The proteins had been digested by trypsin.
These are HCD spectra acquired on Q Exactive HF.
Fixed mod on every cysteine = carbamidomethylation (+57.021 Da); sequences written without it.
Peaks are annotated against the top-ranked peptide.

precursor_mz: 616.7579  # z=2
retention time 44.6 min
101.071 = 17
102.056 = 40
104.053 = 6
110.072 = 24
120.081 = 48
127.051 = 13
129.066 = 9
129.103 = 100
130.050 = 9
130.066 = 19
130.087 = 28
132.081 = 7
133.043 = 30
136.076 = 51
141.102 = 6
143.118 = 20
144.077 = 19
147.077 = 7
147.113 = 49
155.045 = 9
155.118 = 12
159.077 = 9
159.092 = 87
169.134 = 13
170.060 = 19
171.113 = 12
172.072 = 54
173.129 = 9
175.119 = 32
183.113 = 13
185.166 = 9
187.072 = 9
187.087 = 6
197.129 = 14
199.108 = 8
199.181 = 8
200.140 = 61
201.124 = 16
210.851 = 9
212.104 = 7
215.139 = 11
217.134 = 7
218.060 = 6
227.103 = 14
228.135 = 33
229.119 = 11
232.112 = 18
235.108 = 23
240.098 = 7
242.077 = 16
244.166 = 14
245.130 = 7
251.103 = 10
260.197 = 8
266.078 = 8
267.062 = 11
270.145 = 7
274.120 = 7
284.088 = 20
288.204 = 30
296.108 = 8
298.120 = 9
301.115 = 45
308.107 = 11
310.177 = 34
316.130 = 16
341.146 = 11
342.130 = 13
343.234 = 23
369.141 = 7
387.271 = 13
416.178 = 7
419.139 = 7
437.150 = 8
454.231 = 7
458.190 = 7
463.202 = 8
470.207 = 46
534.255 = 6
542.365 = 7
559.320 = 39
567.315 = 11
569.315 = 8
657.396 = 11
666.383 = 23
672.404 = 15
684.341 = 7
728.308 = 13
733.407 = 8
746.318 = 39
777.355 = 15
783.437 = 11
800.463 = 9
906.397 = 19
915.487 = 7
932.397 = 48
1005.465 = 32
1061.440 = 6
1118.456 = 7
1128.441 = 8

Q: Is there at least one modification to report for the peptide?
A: No, nothing to report.

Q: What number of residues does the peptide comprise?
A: 9 amino acid residues.

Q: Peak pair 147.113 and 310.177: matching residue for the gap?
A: The step is 163.064; tyrosine (Y) has residue mass 163.063 and matches it.

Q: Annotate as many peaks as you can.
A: {"immonium E": 102.056, "immonium F": 120.081, "y1-18": 129.103, "y1-17": 130.087, "immonium C(cam)": 133.043, "immonium Y": 136.076, "a2": 144.077, "y1": 147.113, "b2-17": 155.045, "immonium W": 159.092, "b2": 172.072, "b3-17": 284.088, "b3": 301.115, "y2": 310.177, "int EFC-18": 419.139, "int EFC": 437.150, "y6-17^2": 458.190, "y3": 470.207, "y5-18": 728.308, "y5": 746.318, "y6": 932.397, "y7": 1061.440, "y8": 1118.456}

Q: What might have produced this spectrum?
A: NGEWEFCYK
Match confidence: secure
Also possible: none close

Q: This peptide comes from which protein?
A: ADP-ribosylhydrolase ARH1 (LOC116298878, A0A6P8I7S4, Actinia tenebrosa), residues 22 to 30.

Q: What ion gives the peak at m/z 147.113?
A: Ion: y1. m/z: 147.113. Corresponds to the last residue (K), charge 1+.